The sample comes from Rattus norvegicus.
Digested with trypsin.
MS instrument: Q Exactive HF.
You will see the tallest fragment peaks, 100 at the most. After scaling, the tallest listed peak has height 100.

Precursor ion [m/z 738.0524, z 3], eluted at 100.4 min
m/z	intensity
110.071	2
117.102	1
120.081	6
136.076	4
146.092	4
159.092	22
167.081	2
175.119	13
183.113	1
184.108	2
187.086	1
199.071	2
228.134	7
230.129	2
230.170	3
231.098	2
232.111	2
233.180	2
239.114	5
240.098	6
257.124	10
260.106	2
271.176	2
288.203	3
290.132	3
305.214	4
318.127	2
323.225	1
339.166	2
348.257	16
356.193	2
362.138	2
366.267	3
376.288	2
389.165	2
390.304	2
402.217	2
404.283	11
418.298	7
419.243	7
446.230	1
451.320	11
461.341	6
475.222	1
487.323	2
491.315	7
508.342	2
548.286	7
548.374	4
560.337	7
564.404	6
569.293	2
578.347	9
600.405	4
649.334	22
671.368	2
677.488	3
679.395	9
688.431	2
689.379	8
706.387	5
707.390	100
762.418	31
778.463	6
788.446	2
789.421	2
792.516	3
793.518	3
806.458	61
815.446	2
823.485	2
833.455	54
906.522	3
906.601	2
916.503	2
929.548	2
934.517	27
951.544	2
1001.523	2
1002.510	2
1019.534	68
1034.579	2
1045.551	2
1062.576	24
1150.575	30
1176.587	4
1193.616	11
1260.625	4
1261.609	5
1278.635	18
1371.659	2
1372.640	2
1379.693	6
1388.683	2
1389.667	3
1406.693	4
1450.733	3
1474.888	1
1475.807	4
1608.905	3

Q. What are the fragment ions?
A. imm W 159.092; y1 175.119; internal-VQ 228.134; internal-TE 231.098; internal-QM-CO 232.111; internal-QQ 257.124; internal-QM 260.106; y2-NH3 271.176; y2 288.203; internal-MW-CO 290.132; tag ion 305.214; internal-MW 318.127; internal-VQQ 356.193; internal-TEM 362.138; a1 376.288; internal-MWA 389.165; y3-NH3 402.217; b1 404.283; y3 419.243; internal-LTEM 475.222; b2 491.315; y4 548.286; b3-H2O 560.337; b3 578.347; y5 649.334; a4 679.395; b4-H2O 689.379; b4 707.390; y6 762.418; a5 778.463; b5-H2O 788.446; b5 806.458; y7-H2O 815.446; y7 833.455; a6 906.522; b6-H2O 916.503; b6 934.517; y8-H2O 1001.523; y8-NH3 1002.510; y8 1019.534; a7 1034.579; b7-NH3 1045.551; b7 1062.576; y9 1150.575; b8-NH3 1176.587; b8 1193.616; y10-H2O 1260.625; y10-NH3 1261.609; y10 1278.635; b9 1379.693; y11-H2O 1388.683; y11-NH3 1389.667; y11 1406.693; b10 1450.733

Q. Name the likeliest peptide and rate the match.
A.
  [TMTpro]-VSSEVQQMWALTEMIR: confident

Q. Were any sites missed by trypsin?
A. None were missed.